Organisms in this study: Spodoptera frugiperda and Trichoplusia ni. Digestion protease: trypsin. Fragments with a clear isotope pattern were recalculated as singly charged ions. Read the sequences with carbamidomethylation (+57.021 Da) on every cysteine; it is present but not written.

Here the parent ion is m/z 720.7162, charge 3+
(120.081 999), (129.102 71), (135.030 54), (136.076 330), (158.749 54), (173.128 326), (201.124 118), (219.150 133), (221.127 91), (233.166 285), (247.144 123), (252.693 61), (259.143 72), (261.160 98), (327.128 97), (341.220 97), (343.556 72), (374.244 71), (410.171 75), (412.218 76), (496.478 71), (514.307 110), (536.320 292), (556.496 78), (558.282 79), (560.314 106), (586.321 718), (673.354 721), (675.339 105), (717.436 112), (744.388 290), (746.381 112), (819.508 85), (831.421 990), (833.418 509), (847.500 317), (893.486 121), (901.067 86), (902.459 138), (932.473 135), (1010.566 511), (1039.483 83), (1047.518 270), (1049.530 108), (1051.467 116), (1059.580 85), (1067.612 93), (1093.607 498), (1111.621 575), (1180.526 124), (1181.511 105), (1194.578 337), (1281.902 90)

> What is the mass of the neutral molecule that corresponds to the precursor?
Mass (neutral) 2159.127 Da, computed as (m/z − 1.00728) × 3.

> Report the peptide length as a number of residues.
20 amino acid residues.

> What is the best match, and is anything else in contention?
SIVVHPTLYTFASASPDNIK
How sure: confident

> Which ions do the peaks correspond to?
imm(F) = 120.081 | y1-H2O+ = 129.102 | imm(Y) = 136.076 | a2+ = 173.128 | b2+ = 201.124 | internal PDN = 327.128 | y3+ = 374.244 | b5+ = 536.320 | y5+ = 586.321 | y6+ = 673.354 | y7+ = 744.388 | a8+ = 819.508 | y8+ = 831.421 | b8+ = 847.500 | y9+ = 902.459 | b9+ = 1010.566 | y10+ = 1049.530 | b10-H2O+ = 1093.607 | b10+ = 1111.621